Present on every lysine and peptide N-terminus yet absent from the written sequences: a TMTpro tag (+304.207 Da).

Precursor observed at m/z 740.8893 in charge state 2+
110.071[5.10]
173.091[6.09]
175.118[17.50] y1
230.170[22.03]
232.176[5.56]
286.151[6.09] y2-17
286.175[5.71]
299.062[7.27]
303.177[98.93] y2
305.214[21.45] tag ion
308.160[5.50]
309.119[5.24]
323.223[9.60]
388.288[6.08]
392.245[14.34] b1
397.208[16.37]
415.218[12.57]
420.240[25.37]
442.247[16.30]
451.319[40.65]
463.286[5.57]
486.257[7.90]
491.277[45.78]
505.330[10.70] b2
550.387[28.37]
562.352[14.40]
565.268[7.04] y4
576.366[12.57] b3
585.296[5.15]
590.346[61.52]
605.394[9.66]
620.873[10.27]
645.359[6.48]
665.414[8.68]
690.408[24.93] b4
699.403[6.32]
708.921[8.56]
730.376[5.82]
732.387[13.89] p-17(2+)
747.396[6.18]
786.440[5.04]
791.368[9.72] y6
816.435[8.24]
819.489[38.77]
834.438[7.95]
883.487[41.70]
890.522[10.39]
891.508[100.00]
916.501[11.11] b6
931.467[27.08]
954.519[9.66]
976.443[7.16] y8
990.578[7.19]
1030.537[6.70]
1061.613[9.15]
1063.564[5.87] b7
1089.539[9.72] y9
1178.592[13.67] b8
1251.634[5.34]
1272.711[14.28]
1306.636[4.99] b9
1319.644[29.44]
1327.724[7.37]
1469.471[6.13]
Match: SIANPEFDQR, confident
Mods: only the fixed ones
Formula: C58[13C]7H102N16[15N]2O21
Monoisotopic mass: 1479.7642 Da
Error: -0.1 ppm
Bond coverage: 8 of 9
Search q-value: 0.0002
Protein match: Integrin beta-2 (Itgb2, P11835)
Species: Mus musculus
Measured neutral mass: 1479.764 Da
Residues whose order the peaks leave open: P5-E6

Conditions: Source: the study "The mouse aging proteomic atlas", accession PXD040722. Material from Mus musculus was analysed. Sample conditions: strain: C57BL/6J; genotype: wild type; mixed in run: ages 6, 15, 24 and 30 months. enzyme=trypsin. What were the spectra measured on? Orbitrap Fusion Lumos.